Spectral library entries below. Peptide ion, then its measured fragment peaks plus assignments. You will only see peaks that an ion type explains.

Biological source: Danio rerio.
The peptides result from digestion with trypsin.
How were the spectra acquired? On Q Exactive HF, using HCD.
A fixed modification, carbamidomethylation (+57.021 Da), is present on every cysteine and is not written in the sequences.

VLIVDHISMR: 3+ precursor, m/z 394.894
- 110.072  18 immonium H
- 158.093  16 y1-NH3
- 175.120  56 y1
- 185.166  87 a2
- 201.124  100 internal IS
- 213.161  20 b2
- 322.171  33 y5^2+
- 379.686  26 y6^2+
- 393.193  21 y3
- 429.217  21 y7^2+
- 485.764  19 y8^2+
- 506.276  26 y4
- 643.334  29 y5
- 758.362  59 y6
- 857.430  25 y7
Assignment confidence: confident, 99%

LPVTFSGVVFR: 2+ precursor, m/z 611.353
- 120.081  36 immonium F
- 169.134  34 internal PV-CO
- 175.119  12 y1
- 183.150  22 a2
- 197.129  29 internal PV
- 201.124  13 internal VT
- 211.145  33 b2
- 280.167  6 internal PVT-H2O
- 298.177  10 internal PVT
- 310.213  7 b3
- 545.808  9 y10-H2O^2+
- 554.814  19 y10^2+
- 577.350  16 y5
- 664.380  31 y6
- 811.449  38 y7
- 912.496  100 y8
- 1011.564  39 y9
- 1108.618  13 y10
Assignment confidence: confident, 99%